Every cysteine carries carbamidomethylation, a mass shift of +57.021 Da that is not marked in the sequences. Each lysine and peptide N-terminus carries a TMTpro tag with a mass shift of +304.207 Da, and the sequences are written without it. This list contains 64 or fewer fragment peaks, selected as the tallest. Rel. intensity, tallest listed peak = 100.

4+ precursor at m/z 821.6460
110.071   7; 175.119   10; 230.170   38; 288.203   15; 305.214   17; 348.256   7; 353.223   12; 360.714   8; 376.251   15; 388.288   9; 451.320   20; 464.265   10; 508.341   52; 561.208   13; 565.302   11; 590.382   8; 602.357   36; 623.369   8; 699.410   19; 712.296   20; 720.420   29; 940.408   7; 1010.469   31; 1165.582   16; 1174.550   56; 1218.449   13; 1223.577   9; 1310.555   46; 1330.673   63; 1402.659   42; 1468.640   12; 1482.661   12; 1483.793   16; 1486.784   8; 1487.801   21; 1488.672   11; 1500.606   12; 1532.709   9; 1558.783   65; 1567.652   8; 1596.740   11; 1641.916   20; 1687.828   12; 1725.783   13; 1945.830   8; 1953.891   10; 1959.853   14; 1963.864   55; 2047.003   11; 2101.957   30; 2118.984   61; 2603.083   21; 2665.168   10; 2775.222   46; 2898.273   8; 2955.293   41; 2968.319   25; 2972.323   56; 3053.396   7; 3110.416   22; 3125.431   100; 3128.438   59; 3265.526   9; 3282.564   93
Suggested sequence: ASRPPICEDIDECRDPSTCPDGK
Assignment confidence: probable
Other possibilities: none
Modified residues: only the fixed ones | Error: -0.5 ppm | Cleavages seen: 10 of 22 | Neutral mass: 3282.555 Da | Stretches of unproven order: S2-R3, P4-D9, I10-D11, C13-D15, P16-C19
Peak labels:
y1: 451.32
y2: 508.34
y3: 623.37
y4: 720.42
y4++: 360.71
y8: 1165.58
y11: 1596.74
y12: 1725.78
y14: 1953.89
y20: 2665.17
b1: 376.25
b9: 1330.67
b11: 1558.78
b12: 1687.83
b15: 2118.98
b3-NH3: 602.36
b4-NH3: 699.41
b15-NH3: 2101.96
a1: 348.26
internal DECR: 561.21
internal PPICED: 712.30
intact tag: 305.21

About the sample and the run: Sample organism: Mus musculus. Cell lysis in SDS/TEAB, S-trap trypsin digestion, TMTpro labelling, basic pH fractionation into 12 concatenated fractions; part analysed as total proteome, rest Fe-NTA phosphopeptide enriched; nanoLC C18 120 min gradient, Orbitrap Eclipse DDA. Conditions of this sample: material: chondrocytes; extract: total protein (unenriched); fraction: 04. The proteins had been digested by trypsin.